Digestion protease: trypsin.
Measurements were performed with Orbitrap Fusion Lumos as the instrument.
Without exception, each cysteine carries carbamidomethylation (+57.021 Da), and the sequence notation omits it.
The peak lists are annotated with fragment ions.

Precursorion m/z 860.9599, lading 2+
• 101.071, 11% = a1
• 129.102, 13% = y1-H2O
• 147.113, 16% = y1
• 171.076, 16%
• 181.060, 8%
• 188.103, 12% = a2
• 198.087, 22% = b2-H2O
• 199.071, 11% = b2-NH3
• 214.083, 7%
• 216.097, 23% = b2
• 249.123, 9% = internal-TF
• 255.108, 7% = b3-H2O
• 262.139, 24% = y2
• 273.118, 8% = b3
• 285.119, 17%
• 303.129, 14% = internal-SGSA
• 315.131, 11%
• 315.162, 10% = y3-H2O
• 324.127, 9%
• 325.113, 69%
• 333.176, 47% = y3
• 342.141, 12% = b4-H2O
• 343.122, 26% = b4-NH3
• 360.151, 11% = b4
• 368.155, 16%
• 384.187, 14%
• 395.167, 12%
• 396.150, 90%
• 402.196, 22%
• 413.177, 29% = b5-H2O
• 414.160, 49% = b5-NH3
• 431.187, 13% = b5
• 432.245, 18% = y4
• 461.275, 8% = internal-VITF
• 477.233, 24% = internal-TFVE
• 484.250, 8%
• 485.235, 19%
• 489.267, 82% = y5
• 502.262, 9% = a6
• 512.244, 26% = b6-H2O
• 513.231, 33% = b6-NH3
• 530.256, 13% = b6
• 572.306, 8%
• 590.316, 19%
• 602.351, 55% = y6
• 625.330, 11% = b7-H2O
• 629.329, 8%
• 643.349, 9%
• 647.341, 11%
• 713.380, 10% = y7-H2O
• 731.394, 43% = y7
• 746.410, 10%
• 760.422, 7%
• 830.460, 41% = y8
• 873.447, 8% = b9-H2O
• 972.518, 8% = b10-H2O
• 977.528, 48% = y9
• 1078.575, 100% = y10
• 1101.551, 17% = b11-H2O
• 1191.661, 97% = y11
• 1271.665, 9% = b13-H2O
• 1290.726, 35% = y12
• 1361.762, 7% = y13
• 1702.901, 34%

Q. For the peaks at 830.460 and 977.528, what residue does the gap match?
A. Gap 147.068: phenylalanine (F), residue mass 147.068.

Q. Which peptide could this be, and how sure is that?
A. QSGSAVITFVEIGVADK
How sure: confident